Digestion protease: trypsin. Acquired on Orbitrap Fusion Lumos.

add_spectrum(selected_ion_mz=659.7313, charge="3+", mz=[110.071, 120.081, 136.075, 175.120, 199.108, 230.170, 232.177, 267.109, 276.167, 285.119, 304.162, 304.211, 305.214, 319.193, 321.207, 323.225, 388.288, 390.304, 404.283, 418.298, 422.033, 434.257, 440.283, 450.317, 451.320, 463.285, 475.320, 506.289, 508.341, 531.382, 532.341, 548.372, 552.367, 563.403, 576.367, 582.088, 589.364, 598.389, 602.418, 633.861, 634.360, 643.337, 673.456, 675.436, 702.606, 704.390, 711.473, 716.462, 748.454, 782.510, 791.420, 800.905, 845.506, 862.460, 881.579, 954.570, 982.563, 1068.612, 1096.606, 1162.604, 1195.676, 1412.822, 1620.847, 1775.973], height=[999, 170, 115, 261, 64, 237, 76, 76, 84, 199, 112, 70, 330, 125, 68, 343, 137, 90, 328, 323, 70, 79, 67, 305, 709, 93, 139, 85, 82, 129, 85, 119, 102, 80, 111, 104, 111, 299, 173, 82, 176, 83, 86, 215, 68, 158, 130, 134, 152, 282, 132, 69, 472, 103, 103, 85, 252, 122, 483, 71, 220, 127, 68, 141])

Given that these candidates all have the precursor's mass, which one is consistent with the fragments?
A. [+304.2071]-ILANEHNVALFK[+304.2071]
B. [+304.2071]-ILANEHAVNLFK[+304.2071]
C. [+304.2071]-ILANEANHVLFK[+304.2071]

A, peptide [+304.2071]-ILANEHNVALFK[+304.2071]. Matching b and y ions: 14 for A, 10 for B and 9 for C.

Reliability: near certain
Peaks accounted for:
110.071 → imm(H)
120.081 → imm(F)
267.109 → internal EH
305.214 → tag ion
390.304 → a1
418.298 → b1
451.320 → y1
531.382 → b2
598.389 → y2
602.418 → b3
633.861 → b9(2+)
711.473 → y3
716.462 → b4
782.510 → y4
845.506 → b5
881.579 → y5
954.570 → a6
982.563 → b6
1068.612 → a7
1096.606 → b7
1195.676 → b8